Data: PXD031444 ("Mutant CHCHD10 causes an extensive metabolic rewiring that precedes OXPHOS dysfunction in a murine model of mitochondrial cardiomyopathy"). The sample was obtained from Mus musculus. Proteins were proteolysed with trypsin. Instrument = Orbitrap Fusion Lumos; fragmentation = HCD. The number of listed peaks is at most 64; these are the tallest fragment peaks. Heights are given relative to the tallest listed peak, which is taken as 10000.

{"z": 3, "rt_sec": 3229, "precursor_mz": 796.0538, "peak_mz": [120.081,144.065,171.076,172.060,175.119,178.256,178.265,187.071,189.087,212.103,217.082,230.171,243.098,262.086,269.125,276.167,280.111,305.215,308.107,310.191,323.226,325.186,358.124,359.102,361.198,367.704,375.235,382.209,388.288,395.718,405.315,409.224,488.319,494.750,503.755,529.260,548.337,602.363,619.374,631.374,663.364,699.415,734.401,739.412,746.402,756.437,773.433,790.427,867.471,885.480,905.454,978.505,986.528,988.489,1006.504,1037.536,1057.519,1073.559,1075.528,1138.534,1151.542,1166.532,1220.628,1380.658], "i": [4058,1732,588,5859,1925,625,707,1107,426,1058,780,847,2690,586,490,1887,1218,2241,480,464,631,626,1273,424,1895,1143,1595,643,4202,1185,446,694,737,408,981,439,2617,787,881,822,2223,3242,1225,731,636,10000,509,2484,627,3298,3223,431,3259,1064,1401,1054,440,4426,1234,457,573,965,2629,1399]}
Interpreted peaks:
  175.119 y1
  276.167 y2
  375.235 y3
  488.319 y4
  602.363 y5
  699.415 y6
  756.437 y7
  885.480 y8
  986.528 y9
  1073.559 y10
  1220.628 y11
  1380.658 y12
  790.427 b4
  395.718 b4++
  905.454 b5
  1006.504 b6
  503.755 b6++
  1166.532 b7
  739.412 y7-NH3
  867.471 y8-H2O
  988.489 b6-H2O
  494.750 b6-H2O++
  978.505 a6
  1138.534 a7
  171.076 internal ST-H2O
  187.071 internal AD
  189.087 internal ST
  212.103 internal PN
  217.082 internal DT
  262.086 internal TC[+57.0215]
  269.125 internal GPN
  280.111 internal C[+57.0215]F-CO
  308.107 internal C[+57.0215]F
  325.186 internal PNL
  382.209 internal GPNL
  120.081 F immonium
  305.215 intact tag
Assignment: [+304.2071]-AADK[+100.0160]DTC[+57.0215]FSTEGPNLVTR
Confidence: 90%
Molecular formula: C94[13C]7H161N25[15N]2O37S | Precursor error: -2.0 ppm | Backbone bonds with an ion: 14 of 17 | Protein match: Albumin (Alb, P07724)